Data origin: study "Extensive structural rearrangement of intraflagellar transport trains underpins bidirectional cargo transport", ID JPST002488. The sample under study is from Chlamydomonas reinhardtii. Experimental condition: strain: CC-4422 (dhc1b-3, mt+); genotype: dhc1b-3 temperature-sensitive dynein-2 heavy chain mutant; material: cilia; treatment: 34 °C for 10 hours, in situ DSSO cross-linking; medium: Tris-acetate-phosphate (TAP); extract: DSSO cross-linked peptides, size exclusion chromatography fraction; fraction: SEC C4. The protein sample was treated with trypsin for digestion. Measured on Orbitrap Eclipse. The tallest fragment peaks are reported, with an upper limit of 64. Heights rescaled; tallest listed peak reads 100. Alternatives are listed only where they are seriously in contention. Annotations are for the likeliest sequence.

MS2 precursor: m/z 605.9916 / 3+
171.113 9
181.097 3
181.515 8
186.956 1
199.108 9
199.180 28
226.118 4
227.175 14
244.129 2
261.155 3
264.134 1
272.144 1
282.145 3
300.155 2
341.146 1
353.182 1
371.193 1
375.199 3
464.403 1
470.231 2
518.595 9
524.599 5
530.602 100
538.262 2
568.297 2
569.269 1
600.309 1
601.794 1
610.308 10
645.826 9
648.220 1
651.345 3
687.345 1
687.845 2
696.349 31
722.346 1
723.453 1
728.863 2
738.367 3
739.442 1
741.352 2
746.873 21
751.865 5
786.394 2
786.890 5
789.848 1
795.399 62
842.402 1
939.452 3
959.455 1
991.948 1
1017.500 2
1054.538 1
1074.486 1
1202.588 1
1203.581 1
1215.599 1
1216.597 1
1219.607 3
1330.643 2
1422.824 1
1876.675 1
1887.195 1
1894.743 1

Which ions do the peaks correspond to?
261.155 y2; 375.199 y3; 538.262 y4; 651.345 y5; 1219.607 y10; 610.308 y10^2+; 645.826 y11^2+; 696.349 y12^2+; 746.873 y13^2+; 795.399 y14^2+; 530.602 y14^3+; 568.297 y15^3+; 227.175 b2; 244.129 y2-NH3; 1202.588 y10-NH3; 601.794 y10-NH3^2+; 687.345 y12-H2O^2+; 738.367 y13-NH3^2+; 786.394 y14-H2O^2+; 786.890 y14-NH3^2+; 199.180 a2; 171.113 PT-CO internal; 181.097 PT-H2O internal; 199.108 PT internal; 282.145 PTT-H2O internal; 300.155 PTT internal; 371.193 PTTA internal; 569.269 PERAD internal; 687.845 y12-H2O^2+ M+1; 1203.581 y10-NH3 M+1

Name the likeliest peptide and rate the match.
LLPTTAPERADIYNNK (almost certain)